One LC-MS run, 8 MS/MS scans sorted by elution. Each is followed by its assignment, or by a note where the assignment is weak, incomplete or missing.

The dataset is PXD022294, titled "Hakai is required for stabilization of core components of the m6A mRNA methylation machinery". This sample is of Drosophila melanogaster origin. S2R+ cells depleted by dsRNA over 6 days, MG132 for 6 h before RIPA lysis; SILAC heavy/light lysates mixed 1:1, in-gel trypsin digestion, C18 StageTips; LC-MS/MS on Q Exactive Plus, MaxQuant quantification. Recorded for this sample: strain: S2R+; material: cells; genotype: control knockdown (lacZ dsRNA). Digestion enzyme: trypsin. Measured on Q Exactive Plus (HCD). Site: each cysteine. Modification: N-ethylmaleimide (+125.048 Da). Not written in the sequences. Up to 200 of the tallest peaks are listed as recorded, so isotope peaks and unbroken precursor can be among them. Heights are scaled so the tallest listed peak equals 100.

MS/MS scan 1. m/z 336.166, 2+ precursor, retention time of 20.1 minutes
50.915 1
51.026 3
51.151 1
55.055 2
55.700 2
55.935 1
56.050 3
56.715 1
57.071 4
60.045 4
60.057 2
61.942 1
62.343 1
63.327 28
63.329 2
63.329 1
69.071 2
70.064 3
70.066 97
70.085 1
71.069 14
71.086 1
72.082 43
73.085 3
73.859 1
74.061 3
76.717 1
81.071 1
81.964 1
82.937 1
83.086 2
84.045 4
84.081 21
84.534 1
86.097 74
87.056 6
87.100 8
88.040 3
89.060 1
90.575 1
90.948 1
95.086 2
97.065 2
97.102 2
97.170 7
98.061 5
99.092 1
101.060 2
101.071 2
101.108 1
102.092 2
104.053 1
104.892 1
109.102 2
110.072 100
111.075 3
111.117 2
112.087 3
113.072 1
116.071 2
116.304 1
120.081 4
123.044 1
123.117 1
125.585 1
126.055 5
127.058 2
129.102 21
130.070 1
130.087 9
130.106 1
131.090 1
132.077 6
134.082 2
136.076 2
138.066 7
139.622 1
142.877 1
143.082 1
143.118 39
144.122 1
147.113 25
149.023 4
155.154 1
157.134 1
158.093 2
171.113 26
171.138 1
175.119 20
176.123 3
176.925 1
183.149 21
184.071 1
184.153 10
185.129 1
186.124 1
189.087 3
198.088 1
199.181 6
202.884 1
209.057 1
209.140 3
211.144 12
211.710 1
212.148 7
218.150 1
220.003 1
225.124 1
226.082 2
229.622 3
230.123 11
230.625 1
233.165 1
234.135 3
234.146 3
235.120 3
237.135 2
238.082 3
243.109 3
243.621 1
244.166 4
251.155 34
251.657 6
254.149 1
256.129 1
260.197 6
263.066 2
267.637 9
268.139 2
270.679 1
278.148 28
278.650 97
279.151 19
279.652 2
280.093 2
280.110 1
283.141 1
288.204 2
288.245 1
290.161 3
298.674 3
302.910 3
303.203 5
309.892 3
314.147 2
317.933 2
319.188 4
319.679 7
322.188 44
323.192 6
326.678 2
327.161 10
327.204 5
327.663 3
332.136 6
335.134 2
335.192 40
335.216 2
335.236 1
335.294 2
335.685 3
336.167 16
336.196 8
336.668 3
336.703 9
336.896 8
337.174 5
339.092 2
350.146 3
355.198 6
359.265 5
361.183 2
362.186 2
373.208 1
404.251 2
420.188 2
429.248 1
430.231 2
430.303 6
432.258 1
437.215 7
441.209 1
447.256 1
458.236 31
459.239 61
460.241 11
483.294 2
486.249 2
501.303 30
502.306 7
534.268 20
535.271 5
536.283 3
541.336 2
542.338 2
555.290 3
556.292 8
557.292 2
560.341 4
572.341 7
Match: no reliable match

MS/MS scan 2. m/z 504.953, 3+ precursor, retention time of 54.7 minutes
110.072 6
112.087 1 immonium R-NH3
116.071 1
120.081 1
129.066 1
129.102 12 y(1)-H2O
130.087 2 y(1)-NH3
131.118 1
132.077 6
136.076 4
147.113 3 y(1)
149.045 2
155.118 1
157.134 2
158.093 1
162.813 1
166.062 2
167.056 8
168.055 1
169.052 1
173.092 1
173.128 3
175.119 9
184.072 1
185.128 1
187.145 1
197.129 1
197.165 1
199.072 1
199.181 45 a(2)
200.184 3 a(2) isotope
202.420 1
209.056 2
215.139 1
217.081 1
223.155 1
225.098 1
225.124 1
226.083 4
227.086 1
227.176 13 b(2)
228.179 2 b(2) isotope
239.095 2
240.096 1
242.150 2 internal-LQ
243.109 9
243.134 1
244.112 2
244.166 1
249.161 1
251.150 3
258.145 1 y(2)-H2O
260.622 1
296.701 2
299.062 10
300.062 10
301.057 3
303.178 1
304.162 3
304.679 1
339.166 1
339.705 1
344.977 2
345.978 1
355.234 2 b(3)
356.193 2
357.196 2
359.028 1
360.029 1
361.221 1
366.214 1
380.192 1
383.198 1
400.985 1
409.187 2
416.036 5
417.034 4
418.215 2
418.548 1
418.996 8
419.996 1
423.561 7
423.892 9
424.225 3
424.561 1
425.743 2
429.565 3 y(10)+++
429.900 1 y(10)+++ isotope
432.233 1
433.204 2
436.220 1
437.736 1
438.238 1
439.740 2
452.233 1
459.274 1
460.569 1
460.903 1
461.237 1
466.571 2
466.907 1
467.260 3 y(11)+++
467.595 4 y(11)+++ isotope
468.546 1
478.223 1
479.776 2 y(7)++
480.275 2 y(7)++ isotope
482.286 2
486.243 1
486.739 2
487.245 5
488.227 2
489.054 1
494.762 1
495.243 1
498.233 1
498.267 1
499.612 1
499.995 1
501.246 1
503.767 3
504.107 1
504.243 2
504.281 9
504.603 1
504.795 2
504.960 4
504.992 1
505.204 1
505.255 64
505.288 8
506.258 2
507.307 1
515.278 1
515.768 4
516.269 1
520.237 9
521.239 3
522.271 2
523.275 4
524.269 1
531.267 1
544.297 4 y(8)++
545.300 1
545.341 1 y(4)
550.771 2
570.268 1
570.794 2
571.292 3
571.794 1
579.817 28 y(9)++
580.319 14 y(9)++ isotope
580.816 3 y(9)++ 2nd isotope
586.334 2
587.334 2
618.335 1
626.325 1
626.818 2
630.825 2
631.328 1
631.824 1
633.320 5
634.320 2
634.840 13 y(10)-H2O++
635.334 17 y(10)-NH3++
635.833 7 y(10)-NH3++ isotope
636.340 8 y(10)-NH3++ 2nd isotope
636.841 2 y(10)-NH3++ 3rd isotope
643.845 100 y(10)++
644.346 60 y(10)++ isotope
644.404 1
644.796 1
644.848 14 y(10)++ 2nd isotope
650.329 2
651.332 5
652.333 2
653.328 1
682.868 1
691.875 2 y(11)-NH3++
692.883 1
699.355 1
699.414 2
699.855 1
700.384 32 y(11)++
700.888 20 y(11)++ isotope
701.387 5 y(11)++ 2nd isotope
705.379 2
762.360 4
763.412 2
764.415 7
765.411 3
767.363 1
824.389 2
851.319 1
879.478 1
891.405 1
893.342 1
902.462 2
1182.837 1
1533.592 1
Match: LLQAEREQLREK (probable, 95%)
Mods: none
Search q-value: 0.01
From protein: RE72291p (GM130, Q8IGK8)

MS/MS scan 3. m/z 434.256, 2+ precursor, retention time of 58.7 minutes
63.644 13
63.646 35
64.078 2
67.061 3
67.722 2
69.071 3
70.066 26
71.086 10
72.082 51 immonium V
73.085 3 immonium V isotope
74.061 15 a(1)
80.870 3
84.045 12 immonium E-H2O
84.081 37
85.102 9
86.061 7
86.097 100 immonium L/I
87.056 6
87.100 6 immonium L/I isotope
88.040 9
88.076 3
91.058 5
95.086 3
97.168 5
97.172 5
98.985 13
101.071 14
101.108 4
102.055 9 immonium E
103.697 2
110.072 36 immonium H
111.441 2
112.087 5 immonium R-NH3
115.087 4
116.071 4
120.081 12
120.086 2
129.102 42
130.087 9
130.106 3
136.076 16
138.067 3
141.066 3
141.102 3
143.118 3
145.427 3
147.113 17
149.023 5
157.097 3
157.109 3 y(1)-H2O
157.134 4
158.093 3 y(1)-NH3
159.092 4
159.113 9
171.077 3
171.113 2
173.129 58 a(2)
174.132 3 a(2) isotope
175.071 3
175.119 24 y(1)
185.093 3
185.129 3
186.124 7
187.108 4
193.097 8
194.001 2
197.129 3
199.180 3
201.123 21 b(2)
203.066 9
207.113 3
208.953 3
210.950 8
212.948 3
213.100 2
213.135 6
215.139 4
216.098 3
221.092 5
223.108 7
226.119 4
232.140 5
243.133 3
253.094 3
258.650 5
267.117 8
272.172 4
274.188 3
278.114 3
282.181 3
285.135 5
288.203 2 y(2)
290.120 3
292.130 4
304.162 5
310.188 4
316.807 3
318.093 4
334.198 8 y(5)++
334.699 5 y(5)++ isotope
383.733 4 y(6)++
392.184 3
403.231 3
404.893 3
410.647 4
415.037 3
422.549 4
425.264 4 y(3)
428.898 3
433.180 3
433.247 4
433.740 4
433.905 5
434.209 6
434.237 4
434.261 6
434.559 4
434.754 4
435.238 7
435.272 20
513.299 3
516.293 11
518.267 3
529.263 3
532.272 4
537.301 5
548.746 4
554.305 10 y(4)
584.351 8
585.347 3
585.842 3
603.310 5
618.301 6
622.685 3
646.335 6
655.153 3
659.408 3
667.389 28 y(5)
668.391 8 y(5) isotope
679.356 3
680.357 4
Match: TVLEHLR (favoured, 70%)

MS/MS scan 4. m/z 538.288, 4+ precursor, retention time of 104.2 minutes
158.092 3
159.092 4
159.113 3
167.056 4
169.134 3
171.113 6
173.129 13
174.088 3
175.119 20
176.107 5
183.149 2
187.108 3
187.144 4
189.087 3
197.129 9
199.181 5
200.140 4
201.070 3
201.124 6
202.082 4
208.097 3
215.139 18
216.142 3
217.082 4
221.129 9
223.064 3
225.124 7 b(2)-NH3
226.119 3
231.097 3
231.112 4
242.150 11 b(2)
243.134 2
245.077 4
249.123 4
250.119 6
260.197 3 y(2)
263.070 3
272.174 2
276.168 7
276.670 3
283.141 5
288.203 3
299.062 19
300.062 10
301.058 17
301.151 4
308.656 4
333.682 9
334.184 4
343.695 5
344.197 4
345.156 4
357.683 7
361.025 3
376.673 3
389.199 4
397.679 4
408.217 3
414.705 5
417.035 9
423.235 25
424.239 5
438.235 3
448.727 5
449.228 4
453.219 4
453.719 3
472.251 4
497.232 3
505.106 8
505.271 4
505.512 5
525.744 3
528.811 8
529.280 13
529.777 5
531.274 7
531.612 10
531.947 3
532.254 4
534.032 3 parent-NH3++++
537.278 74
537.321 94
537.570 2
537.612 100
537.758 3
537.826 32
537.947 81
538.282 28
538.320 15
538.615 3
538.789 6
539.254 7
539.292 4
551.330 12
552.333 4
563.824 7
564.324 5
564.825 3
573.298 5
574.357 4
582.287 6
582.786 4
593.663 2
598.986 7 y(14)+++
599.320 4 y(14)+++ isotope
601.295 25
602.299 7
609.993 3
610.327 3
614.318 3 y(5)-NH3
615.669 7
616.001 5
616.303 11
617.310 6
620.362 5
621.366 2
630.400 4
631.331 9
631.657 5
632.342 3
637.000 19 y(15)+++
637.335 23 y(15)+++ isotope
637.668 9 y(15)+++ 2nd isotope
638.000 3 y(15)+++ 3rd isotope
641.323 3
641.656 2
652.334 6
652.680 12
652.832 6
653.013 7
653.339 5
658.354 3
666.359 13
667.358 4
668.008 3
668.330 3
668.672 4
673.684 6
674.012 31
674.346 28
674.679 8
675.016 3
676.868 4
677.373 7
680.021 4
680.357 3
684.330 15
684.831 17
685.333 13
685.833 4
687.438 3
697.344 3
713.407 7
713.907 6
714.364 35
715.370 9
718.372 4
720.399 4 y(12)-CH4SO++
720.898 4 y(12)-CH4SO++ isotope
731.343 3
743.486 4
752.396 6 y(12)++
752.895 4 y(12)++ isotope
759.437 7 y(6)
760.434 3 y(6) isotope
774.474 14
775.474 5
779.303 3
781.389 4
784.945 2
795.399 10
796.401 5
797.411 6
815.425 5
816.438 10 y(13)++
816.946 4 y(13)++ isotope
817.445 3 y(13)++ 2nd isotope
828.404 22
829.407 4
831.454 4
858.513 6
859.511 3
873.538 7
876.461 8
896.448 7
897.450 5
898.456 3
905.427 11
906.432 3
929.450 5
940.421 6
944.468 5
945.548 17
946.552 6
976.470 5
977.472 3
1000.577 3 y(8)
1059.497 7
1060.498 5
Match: LQNYKDM(+15.99)LQQIKEQNLK (uncertain, 45%)

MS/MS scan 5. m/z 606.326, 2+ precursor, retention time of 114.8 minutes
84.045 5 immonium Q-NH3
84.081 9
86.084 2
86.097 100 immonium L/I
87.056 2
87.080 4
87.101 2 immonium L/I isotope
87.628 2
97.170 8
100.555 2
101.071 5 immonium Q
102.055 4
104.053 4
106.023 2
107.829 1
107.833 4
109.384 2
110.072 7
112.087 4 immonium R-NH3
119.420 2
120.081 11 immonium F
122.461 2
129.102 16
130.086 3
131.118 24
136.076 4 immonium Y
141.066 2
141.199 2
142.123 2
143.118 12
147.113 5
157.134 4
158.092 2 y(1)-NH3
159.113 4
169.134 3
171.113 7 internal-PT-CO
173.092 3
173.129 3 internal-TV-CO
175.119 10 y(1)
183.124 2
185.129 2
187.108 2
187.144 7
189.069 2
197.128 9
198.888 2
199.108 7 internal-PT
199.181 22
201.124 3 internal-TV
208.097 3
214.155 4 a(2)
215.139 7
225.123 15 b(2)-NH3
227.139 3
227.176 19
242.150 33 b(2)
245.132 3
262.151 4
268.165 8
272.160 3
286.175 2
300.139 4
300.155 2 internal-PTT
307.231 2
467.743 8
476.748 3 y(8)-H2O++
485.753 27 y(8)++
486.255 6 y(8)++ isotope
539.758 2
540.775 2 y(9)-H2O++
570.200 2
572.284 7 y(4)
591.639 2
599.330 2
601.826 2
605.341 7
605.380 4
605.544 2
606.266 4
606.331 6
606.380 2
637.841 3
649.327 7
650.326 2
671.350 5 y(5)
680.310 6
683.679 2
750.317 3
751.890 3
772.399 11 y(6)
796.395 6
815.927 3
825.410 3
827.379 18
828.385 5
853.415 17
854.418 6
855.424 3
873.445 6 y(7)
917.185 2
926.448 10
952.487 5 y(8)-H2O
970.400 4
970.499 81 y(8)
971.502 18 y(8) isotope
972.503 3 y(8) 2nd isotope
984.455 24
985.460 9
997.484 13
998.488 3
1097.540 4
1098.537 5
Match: LQPTTVYSFR (secure, 98%)
Mods: none
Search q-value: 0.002
Likely co-fragmented peptide: ILMGFSTQASR, charge 2, m/z 605.82; its peaks: b(2) 227.176, y(2) 262.151, y(6) 649.327, y(7) 796.395, y(8) 853.415, y(9) 984.455, y(10) 1097.540

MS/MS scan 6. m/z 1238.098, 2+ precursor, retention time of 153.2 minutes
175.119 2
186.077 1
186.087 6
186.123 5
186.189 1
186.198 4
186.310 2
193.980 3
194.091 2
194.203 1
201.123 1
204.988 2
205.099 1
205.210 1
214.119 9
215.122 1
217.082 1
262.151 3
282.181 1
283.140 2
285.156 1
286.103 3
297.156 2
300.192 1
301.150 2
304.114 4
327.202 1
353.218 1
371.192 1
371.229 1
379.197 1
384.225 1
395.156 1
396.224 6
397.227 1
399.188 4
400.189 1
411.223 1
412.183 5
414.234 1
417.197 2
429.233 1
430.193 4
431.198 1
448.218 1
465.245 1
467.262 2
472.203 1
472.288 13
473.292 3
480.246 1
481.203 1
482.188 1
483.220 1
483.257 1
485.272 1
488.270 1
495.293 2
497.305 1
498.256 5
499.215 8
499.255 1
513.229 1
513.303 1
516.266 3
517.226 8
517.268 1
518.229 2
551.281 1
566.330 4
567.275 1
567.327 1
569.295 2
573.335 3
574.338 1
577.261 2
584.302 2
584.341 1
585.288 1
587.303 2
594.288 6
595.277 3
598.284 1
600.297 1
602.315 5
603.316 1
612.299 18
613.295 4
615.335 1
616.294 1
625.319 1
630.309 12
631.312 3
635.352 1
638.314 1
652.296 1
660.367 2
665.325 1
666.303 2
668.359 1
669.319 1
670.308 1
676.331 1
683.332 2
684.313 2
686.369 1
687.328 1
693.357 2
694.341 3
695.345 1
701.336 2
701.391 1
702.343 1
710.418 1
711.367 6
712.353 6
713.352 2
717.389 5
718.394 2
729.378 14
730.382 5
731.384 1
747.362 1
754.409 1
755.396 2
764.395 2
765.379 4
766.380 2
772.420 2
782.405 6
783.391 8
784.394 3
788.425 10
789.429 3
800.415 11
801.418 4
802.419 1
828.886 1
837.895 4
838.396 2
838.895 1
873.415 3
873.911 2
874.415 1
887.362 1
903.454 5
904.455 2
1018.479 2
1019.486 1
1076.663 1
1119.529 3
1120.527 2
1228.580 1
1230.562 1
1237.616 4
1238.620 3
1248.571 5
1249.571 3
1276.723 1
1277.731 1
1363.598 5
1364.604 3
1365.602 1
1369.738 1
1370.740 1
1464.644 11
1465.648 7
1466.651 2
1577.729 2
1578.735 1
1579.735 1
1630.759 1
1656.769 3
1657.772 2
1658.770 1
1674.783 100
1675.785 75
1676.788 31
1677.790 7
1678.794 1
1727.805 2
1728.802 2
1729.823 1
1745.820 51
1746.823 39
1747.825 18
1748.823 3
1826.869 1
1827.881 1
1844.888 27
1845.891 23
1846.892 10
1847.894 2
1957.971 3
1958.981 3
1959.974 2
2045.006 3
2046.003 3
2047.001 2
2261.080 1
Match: unassigned

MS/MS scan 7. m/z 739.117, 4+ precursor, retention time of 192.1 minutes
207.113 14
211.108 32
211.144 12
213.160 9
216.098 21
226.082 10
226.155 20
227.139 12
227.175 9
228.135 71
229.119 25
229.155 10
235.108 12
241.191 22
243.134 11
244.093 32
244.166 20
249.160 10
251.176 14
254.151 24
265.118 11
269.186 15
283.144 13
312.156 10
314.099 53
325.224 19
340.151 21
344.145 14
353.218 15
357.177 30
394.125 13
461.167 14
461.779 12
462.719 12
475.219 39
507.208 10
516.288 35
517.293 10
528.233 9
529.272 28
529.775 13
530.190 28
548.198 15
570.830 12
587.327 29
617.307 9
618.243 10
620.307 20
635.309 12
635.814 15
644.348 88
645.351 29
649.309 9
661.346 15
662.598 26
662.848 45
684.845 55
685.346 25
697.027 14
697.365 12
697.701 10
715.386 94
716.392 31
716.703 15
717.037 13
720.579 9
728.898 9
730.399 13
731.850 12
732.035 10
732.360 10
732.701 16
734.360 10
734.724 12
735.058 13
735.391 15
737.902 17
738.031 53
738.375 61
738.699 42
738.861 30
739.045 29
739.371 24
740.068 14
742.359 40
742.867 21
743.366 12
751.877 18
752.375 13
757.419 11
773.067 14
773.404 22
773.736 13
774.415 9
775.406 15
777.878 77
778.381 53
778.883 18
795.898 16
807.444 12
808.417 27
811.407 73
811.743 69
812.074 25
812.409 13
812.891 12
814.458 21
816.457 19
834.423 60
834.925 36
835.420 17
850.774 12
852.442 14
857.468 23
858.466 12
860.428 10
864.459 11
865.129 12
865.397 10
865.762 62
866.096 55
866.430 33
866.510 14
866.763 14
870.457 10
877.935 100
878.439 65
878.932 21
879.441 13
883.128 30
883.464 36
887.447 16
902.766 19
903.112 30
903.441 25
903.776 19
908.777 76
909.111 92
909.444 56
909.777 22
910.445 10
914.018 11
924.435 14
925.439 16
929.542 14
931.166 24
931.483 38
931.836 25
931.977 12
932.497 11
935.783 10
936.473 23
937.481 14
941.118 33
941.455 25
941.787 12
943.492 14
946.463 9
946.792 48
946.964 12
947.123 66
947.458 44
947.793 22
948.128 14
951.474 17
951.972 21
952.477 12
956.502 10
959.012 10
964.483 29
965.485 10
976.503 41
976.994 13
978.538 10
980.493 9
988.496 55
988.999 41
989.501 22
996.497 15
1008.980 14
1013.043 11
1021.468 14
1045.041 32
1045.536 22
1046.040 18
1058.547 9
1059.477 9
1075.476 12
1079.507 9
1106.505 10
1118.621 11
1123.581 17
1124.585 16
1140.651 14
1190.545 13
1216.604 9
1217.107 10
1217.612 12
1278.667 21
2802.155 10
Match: no reliable match

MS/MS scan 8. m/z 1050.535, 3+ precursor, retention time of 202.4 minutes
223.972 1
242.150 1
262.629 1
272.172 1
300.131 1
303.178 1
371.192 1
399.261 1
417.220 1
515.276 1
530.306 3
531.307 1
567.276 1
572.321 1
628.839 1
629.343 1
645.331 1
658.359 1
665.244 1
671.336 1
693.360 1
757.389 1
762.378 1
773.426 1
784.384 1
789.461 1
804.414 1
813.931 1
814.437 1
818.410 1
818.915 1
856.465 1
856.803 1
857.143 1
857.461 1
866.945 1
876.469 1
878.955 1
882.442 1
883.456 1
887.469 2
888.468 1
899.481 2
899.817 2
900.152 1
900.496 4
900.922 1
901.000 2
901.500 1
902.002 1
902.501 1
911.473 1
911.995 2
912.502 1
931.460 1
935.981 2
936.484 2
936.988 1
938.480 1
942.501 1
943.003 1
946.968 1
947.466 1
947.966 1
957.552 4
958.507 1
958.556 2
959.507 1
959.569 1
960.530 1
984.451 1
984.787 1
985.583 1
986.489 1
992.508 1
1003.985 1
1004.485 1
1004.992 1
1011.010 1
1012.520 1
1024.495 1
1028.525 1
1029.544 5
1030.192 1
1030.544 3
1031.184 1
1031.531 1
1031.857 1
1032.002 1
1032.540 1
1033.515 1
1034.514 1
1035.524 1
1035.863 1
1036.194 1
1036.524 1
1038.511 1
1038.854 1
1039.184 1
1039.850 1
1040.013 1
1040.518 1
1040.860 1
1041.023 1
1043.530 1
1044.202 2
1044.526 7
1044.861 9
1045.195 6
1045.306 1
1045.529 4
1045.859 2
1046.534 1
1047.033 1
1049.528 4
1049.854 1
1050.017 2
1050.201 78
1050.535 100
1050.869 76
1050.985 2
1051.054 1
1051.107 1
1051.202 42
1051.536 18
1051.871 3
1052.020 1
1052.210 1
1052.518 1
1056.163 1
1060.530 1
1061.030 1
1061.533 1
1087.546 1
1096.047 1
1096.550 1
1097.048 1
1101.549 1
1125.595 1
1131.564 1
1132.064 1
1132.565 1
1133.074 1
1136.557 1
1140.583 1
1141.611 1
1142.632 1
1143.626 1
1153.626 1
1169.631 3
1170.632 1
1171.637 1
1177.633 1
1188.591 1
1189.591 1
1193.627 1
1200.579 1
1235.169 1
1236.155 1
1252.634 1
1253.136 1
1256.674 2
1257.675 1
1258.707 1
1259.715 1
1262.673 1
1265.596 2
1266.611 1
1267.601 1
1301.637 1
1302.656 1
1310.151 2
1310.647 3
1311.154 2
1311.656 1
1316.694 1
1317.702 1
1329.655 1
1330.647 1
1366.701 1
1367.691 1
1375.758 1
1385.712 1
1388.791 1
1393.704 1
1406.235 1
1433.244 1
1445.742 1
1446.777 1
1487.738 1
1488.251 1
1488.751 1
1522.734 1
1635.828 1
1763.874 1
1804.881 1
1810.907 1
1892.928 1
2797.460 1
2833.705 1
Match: unassigned
Several fragments fit a peptide of similar m/z: ALLDNGAEFPDSLVQNLQR, charge 2, m/z 1050.54; its peaks: y(2) 303.178, y(4) 530.306, y(5) 658.359, b(8) 784.384, y(8) 957.552, y(10) 1169.631, y(11) 1316.694, y(12) 1445.742